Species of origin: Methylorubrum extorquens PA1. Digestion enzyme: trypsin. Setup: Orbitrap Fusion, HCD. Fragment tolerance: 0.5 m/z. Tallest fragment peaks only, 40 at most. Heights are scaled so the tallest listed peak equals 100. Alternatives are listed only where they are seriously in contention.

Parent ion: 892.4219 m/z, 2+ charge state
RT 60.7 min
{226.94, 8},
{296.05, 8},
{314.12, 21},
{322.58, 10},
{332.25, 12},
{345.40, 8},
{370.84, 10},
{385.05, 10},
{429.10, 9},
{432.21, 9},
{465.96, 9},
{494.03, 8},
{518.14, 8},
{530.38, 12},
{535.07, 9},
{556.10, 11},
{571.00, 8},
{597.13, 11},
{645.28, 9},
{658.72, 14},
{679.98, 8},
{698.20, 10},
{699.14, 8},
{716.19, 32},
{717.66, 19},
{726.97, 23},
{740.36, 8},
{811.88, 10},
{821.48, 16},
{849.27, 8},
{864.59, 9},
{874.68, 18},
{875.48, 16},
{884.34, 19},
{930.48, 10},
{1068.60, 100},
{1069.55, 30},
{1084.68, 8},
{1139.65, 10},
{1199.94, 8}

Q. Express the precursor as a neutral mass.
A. Mass (neutral) 1782.829 Da, computed as (m/z − 1.00728) × 2.

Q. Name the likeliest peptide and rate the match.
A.
1. TDDPTDAPSPELLEAGR | 0.99

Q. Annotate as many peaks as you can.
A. 432.21 y4 | 1068.60 y10 | 535.07 y10^2 | 1139.65 y11 | 726.97 y14^2 | 332.25 b3 | 429.10 b4 | 530.38 b5 | 645.28 b6 | 716.19 b7 | 314.12 b3-H2O | 698.20 b7-H2O | 1069.55 y10 M+1

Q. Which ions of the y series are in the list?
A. y4, y10, y11 and y14.